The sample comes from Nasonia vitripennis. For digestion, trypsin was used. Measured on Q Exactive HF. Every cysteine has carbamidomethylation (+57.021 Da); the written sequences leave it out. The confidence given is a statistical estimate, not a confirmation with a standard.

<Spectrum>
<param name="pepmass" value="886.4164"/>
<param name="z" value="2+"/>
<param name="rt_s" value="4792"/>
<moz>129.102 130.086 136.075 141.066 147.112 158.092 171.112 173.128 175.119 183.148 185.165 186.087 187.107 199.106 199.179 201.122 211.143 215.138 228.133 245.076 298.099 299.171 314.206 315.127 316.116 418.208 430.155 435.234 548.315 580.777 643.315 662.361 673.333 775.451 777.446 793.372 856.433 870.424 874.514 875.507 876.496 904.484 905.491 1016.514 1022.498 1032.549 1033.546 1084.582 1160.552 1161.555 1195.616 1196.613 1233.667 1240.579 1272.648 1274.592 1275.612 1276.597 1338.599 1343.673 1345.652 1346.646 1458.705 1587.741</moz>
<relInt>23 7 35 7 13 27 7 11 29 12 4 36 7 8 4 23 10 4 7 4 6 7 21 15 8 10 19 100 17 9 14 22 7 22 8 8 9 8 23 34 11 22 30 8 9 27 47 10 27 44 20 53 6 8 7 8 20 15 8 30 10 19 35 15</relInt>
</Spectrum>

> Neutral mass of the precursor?
The m/z less the proton mass (1.00728), all multiplied by 2, is 1770.818 Da.

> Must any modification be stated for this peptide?
No reportable modification.

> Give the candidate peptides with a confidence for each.
#1 NAEDFYQELNIPYR, probability 99%

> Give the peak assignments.
175.12 -> y1 | 435.23 -> y3 | 548.32 -> y4 | 662.36 -> y5 | 775.45 -> y6 | 904.48 -> y7 | 1032.55 -> y8 | 1195.62 -> y9 | 186.09 -> b2 | 315.13 -> b3 | 430.16 -> b4 | 418.21 -> y3-NH3 | 298.10 -> b3-NH3 | 158.09 -> a2 | 316.12 -> internal AED | 136.08 -> Y immonium

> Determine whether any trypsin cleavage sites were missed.
None were missed.

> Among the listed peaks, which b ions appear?
b2, b3 and b4.

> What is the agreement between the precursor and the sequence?
Referenced to the computed m/z of 886.4179, the error is -1.7 ppm.